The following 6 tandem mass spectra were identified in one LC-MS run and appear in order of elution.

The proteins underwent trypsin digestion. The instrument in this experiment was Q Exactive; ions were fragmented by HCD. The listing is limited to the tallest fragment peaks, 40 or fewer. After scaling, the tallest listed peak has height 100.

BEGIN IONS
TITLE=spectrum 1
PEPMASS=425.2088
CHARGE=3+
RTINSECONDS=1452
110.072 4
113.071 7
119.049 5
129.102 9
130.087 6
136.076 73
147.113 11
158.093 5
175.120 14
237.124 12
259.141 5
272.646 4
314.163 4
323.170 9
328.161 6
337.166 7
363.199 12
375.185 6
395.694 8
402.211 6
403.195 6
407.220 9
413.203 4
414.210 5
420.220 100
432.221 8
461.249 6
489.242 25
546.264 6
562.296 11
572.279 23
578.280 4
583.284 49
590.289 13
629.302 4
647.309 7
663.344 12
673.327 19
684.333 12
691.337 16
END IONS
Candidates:
  RSSTGTTYGSTR, probability 99%
Peak assignments:
136.076: imm Y
158.093: y1-NH3
175.120: y1
259.141: y2-NH3
337.166: b7-H2O^2+
363.199: y3
402.211: y4-H2O
403.195: y4-NH3
414.210: b4-H2O
420.220: y4
432.221: b4
461.249: a5
489.242: b5
562.296: a6
572.279: b6-H2O
583.284: y5
590.289: b6
663.344: a7
673.327: b7-H2O
684.333: y6
691.337: b7

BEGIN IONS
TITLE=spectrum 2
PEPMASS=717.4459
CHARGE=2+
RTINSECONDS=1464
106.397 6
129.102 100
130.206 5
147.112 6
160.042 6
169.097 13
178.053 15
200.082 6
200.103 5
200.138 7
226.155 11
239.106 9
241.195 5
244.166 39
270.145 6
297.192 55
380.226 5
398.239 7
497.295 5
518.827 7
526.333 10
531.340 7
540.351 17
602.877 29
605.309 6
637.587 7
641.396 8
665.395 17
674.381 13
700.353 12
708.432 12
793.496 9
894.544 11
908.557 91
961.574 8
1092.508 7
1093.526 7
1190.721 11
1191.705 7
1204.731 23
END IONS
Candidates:
  KTPAKPAVTPAKPK, probability 99%
Peak assignments:
129.102: y1-H2O
147.112: y1
169.097: int. PA
200.138: int. AK
226.155: y2-H2O
244.166: y2
270.145: int. TPA
297.192: int. PAK
380.226: b4-H2O
398.239: b4
518.827: y10^2+
526.333: b5
540.351: y5
602.877: y12^2+
641.396: y6
708.432: prec-H2O^2+
793.496: b8
894.544: b9
908.557: y9
1190.721: b12
1204.731: y12

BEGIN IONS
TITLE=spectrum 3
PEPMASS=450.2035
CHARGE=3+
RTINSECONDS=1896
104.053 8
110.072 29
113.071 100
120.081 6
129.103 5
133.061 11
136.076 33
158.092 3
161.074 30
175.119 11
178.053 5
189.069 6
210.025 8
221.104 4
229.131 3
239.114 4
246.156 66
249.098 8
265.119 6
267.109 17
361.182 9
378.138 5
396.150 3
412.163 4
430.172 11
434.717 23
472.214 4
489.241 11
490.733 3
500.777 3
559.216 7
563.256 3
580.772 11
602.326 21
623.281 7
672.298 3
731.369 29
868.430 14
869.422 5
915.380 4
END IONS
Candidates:
  GMYEHELQDAR, probability 99%
Peak assignments:
104.053: imm M
110.072: imm H
136.076: imm Y
158.092: y1-NH3
161.074: a2
175.119: y1
189.069: b2
229.131: y2-NH3
239.114: int. EH-CO
246.156: y2
249.098: int. EH-H2O
267.109: int. EH
361.182: y3
378.138: int. EHE-H2O
396.150: int. EHE
412.163: int. YEH-H2O
430.172: int. YEH
434.717: y7^2+
472.214: y4-NH3
489.241: y4
559.216: int. YEHE
580.772: y9^2+
602.326: y5
731.369: y6
868.430: y7

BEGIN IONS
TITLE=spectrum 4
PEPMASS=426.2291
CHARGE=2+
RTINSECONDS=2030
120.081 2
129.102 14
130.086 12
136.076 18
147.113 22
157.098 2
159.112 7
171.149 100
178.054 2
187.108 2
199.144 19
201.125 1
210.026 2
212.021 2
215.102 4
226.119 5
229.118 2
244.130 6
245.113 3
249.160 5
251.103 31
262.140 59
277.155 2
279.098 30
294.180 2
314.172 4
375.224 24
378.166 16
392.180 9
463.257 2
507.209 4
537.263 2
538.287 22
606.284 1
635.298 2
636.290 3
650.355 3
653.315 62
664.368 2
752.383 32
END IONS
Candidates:
  VVDYIDK, probability 99%
Peak assignments:
129.102: y1-H2O
130.086: y1-NH3
136.076: imm Y
147.113: y1
171.149: a2
187.108: int. VD-CO
199.144: b2
201.125: int. ID-CO
215.102: int. VD
229.118: int. ID
244.130: y2-H2O
245.113: y2-NH3
249.160: int. YI-CO
251.103: int. DY-CO
262.140: y2
277.155: int. YI
279.098: int. DY
314.172: b3
375.224: y3
378.166: int. VDY
392.180: int. DYI
507.209: int. DYID
538.287: y4
635.298: y5-H2O
636.290: y5-NH3
653.315: y5
752.383: y6

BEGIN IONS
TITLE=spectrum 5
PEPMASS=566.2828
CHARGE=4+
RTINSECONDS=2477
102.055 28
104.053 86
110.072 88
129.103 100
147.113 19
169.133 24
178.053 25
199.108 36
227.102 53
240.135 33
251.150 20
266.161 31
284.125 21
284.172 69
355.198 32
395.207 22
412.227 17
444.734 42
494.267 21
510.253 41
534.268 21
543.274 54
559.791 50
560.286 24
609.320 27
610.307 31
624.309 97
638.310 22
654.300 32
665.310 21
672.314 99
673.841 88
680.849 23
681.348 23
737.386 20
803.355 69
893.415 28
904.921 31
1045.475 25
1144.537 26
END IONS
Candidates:
  VPEKPADLHMVEIMEMQHK, probability 99%
Peak assignments:
102.055: imm E
104.053: imm M
110.072: imm H
129.103: y1-H2O
147.113: y1
169.133: a2
199.108: int. PE-CO
227.102: int. PE
251.150: int. LH
266.161: y2-H2O
284.125: int. PAD
284.172: y2
355.198: int. PEK
395.207: y3-NH3
412.227: y3
494.267: b9^2+
534.268: int. PADLH
543.274: y4
559.791: b10^2+
609.320: b11^2+
638.310: y10^2+
654.300: y5-H2O
665.310: int. PADLHM
672.314: y5
673.841: b12^2+
737.386: b7
803.355: y6
904.921: y15^2+
1045.475: y8
1144.537: y9

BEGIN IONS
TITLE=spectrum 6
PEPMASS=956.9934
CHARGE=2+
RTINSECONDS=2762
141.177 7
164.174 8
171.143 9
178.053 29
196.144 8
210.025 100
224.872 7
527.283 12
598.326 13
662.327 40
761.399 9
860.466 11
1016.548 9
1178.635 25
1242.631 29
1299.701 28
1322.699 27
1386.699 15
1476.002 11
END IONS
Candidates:
  AIENVGSPEGVVVPGVM[+15.9949]SR, probability 90%
Peak assignments:
527.283: b5
598.326: y6-CH4SO
662.327: y6
761.399: y7
860.466: y8
1016.548: y10
1242.631: y12
1322.699: y14-CH4SO
1386.699: y14